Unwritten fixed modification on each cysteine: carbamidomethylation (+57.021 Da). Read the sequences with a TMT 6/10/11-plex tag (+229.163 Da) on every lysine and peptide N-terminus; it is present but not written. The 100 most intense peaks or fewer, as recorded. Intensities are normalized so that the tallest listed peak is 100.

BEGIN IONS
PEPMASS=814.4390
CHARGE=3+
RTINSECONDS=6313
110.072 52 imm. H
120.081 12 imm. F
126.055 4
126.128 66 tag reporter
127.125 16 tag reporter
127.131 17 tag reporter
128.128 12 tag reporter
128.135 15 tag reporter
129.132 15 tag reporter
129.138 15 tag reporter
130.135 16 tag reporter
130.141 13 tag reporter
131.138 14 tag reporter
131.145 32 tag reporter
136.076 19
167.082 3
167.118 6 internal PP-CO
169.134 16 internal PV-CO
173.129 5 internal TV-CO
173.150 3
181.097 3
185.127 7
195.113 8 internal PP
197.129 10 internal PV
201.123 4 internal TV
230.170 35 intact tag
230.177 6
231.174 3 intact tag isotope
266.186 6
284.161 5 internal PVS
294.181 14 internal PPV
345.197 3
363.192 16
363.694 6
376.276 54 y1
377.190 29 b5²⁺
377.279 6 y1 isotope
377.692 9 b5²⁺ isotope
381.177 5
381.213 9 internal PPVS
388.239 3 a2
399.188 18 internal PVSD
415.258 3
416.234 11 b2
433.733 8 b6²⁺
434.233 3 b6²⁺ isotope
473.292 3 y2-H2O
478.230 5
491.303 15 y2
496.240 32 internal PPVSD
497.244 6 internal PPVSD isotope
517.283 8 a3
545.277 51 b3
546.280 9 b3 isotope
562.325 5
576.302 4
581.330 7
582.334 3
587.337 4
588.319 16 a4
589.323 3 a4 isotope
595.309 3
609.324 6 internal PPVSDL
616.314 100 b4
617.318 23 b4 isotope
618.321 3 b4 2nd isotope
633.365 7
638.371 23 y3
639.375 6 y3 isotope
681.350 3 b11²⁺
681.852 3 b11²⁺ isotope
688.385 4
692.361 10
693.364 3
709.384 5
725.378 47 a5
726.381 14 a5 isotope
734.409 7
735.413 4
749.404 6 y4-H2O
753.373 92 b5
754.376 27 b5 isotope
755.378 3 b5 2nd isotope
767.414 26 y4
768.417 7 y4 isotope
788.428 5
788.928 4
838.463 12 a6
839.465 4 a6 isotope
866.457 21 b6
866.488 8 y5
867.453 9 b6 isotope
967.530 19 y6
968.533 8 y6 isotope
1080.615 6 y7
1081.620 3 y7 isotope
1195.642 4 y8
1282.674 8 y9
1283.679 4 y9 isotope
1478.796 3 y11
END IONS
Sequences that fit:
#1 GEEAHLPPVSDLTVEFDK | 99%
Calculated mass: 2440.2892 Da; Intensity explained: 88%; Bond coverage: 15 of 17; Source protein: Ankyrin repeat and LEM domain-containing protein 2 (ANKLE2, Q86XL3); Species: Homo sapiens; Order taken from the database: G1-E2, P8-V9

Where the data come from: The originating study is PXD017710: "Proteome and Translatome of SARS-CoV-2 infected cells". The biological material was derived from Homo sapiens. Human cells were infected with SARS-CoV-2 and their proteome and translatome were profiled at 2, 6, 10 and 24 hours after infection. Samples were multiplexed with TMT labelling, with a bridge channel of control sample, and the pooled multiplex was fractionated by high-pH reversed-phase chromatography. The sample: run type: fraction series; material: cells; fraction: 3. Protease: trypsin. Instrument used: Q Exactive HF. Fragmentation used: HCD.